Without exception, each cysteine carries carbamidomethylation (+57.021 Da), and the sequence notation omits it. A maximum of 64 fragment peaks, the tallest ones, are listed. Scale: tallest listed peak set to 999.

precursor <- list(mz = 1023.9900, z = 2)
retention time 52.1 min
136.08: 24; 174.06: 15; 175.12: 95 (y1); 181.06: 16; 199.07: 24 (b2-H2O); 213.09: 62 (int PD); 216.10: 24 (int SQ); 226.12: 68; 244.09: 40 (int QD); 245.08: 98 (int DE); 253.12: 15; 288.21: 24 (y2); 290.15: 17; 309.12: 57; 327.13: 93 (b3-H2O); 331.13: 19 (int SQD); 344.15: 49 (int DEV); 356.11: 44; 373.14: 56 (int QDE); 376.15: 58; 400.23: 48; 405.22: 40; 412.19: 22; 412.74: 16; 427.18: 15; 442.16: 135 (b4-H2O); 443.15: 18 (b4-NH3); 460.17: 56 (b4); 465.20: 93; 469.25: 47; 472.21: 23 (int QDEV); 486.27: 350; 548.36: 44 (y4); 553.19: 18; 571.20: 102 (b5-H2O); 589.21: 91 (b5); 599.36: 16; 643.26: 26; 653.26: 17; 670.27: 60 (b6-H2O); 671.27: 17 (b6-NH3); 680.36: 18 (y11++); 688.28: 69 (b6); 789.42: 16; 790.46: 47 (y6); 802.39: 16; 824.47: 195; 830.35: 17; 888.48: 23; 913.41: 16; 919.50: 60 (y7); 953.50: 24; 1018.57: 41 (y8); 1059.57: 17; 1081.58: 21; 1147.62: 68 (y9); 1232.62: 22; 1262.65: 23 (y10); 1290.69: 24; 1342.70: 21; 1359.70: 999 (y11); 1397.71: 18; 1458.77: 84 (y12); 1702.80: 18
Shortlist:
  ESQDEVPDEVENQFILR | 99%
Mods: none; Molecular formula: C87H135N23O34; Cleavages seen: 11 of 16; Taxon: Homo sapiens; Neutral mass: 2045.965 Da

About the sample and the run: The biological material was derived from Homo sapiens. Precursors were fragmented using HCD.